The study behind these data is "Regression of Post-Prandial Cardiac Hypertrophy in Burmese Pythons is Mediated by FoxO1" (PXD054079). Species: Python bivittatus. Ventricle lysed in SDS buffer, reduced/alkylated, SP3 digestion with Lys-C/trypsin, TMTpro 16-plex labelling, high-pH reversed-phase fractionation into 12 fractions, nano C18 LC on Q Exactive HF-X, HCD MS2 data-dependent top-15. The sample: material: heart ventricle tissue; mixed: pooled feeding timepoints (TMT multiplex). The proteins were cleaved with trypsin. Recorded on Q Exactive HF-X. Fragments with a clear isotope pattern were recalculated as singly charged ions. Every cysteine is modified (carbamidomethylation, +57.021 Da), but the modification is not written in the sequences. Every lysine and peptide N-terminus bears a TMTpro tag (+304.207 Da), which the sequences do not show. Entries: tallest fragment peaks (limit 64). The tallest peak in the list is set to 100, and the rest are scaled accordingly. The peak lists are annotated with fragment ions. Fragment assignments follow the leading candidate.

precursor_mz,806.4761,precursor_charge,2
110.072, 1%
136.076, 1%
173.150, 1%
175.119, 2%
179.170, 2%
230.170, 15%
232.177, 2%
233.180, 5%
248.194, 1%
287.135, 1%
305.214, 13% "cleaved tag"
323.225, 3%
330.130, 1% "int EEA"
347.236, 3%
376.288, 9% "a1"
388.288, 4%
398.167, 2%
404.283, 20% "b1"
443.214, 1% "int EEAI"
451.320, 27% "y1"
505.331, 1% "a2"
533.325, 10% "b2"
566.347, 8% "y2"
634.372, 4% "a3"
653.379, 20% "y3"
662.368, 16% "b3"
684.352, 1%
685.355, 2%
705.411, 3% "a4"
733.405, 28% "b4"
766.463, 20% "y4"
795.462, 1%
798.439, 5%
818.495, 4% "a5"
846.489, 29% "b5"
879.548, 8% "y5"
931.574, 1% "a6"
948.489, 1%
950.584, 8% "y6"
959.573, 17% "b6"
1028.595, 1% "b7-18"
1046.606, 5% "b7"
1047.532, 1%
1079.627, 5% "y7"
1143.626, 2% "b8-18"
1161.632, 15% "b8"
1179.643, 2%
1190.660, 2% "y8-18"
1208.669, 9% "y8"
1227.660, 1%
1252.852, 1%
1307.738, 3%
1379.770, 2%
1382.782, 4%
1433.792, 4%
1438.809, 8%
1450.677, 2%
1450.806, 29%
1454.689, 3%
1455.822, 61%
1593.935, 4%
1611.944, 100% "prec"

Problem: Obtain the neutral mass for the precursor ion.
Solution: 1610.938 Da = 2 × (m/z − 1.00728).

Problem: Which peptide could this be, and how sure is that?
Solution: VEEAILSDK
Confidence: 99%

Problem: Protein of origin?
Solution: Prostaglandin reductase 2 (PTGR2, A0A9F5MRA1), residues 43 to 51.